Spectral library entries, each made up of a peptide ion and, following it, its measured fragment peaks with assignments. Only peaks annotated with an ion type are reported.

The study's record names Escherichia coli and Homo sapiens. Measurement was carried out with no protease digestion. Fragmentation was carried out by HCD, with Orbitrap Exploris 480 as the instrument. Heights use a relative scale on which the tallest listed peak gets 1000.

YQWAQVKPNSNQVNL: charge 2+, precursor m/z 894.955
<pre>
136.076 | 734 [Y immonium]
159.092 | 217 [W immonium]
200.103 | 173 [internal AQ]
214.119 | 107 [internal VN]
228.134 | 84 [y2-H2O+]
229.118 | 155 [y2-NH3+]
246.146 | 224 [y2+]
258.125 | 61 [internal WA]
275.103 | 167 [b2-NH3+]
292.130 | 1000 [b2+]
478.209 | 251 [b3+]
485.253 | 70 [internal WAQV]
541.238 | 98 [internal PNSNQ]
549.243 | 214 [b4+]
640.305 | 98 [internal PNSNQV]
677.304 | 125 [b5+]
722.854 | 111 [b12++]
748.379 | 60 [a6+]
776.373 | 217 [b6+]
995.532 | 62 [y9-H2O+]
996.516 | 92 [y9-NH3+]
1013.540 | 278 [y9+]
1112.604 | 112 [y10+]
1223.642 | 80 [y11-NH3+]
1240.672 | 89 [y11+]
1311.703 | 126 [y12+]
1316.641 | 88 [b11+]
1444.699 | 73 [b12+]
1497.781 | 145 [y13+]
</pre>
Confidence: firm

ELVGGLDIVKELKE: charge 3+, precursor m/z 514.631
<pre>
148.060 | 127 [y1+]
214.118 | 134 [internal VGG]
215.139 | 1000 [a2+]
225.123 | 123 [b2-H2O+]
228.135 | 122 [internal GGL]
243.134 | 315 [b2+]
276.155 | 238 [y2+]
286.140 | 99 [internal GLD]
342.203 | 93 [b3+]
343.161 | 359 [internal GGLD]
389.241 | 120 [y3+]
399.224 | 93 [b4+]
428.253 | 106 [a5+]
456.241 | 119 [b5+]
518.277 | 91 [y4+]
543.825 | 108 [y9++]
572.337 | 158 [y10++]
600.845 | 718 [y11++]
646.376 | 311 [y5+]
650.383 | 172 [y12++]
698.408 | 99 [y13-NH3++]
973.559 | 325 [y8+]
</pre>
Confidence: firm